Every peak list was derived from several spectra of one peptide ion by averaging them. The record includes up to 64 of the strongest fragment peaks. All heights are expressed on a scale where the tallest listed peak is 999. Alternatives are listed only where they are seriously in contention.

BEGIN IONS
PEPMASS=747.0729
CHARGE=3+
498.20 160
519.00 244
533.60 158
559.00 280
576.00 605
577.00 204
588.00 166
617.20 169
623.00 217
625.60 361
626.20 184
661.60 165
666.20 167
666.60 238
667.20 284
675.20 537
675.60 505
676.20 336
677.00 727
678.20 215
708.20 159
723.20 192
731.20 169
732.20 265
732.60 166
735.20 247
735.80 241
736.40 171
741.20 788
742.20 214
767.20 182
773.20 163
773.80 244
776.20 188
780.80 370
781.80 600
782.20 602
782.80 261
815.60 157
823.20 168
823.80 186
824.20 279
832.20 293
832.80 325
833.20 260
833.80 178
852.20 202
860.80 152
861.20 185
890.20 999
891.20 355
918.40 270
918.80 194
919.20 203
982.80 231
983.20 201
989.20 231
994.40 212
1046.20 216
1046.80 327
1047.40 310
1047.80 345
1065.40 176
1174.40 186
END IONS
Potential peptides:
1. KAGIVNLQGIAGQVNVTGDEQK | 99%
Mods: none | Share of listed intensity explained: 50% | Residues the ladder does not order: K1-Q8, G9-I10, G12-Q13, E20-Q21
Interpreted peaks: y4 = 519.00; y5-NH3 or y10 2+ = 559.00; y5 = 576.00; y5 iso1 = 577.00; y12 2+ = 623.00; b13 2+ = 625.60; b14 2+ = 675.20; y6 = 677.00; y14 2+ = 708.20; b15 2+ = 732.20; p-H2O 3+ = 741.20; y7 = 776.20; b16 2+ = 782.20; b8 = 824.20; b17 2+ = 832.80; b18 2+ = 860.80; y8 = 890.20; y8 iso1 = 891.20; b19 2+ = 918.40; b20 2+ or y19-H2O 2+ = 982.80; y9 = 989.20; b10 = 994.40; b21 2+ = 1046.80; b11 = 1065.40; y11 = 1174.40

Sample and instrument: The sample is from Danio rerio. Note that fragmentation was by CID. Fragment masses are of low resolution, good to about 0.5 m/z.